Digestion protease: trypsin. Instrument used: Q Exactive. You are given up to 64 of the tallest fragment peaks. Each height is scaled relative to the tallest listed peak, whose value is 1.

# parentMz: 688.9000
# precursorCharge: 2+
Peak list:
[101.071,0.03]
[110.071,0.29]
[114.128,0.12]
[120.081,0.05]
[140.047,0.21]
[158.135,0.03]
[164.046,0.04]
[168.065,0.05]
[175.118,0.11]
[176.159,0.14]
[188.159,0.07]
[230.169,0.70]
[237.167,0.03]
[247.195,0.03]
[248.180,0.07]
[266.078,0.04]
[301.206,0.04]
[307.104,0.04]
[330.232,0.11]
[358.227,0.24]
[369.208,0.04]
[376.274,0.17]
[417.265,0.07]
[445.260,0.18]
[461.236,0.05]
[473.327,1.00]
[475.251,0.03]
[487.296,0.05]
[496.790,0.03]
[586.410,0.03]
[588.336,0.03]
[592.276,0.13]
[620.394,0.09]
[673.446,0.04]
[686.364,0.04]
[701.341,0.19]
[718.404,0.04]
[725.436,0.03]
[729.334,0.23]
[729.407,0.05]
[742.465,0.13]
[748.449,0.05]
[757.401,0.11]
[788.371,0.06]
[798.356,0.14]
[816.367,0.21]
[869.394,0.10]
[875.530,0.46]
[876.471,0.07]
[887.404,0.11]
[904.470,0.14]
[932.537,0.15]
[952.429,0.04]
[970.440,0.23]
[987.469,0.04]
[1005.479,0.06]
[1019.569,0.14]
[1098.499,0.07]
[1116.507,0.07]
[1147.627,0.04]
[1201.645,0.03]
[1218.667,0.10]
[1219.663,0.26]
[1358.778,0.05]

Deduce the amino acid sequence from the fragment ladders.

Precursor record: m/z 688.9000 | charge 2+ | neutral mass 1375.785 Da.

The y-ion series, read from the C-terminus, with a start of 19.018 (water plus a proton):
y1 376.274: +357.256 = K(+229.16)
y2 473.327: +97.053 = P
y3 620.394: +147.067 = F
y 748.449: +128.055 = perhaps Q, or A + G (order unknown)
y 932.537: +184.088 = perhaps P + S (order unknown)
y 1019.569: +87.032 = S
Delta mass, final y ion to intact peptide (MH+): 357.22 = Q with the terminal +229.16

b ions read from the N-terminal end; the starting point is a proton (1.007):
b1 358.227: +357.220 = Q with the terminal +229.16
b2 445.260: +87.033 = S
b 686.364: +241.104 = a gap (residues unknown)
b 757.401: +71.037 = A
b 904.470: +147.069 = F
Between the last b ion and the whole peptide (MH+ - H2O): 454.31 = perhaps K(+229.16) + P (order unknown)

Between the cleavages of b 686.364 and y 748.449, by the precursor mass: 57.01 = G

These steps get as far as [+229.1629]-QS<gap 184.088>GAFPK[+229.1629], leaving the gaps open.

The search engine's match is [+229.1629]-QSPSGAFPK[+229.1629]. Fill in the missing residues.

Gap 184.088 -> PS (184.085)
Total: 1375.787 Da calculated, 1375.785 Da from the precursor.

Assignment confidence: 99%
Ion assignments: 101.071 Imm-Q | 120.081 Imm-F | 230.169 cleaved tag | 330.232 a1 | 358.227 b1 | 376.274 y1 | 417.265 a2 | 445.260 b2 | 473.327 y2 | 620.394 y3 | 686.364 b5 | 729.407 a6 | 748.449 y5 | 757.401 b6 | 876.471 a7 | 904.470 b7 | 932.537 y7 | 1019.569 y8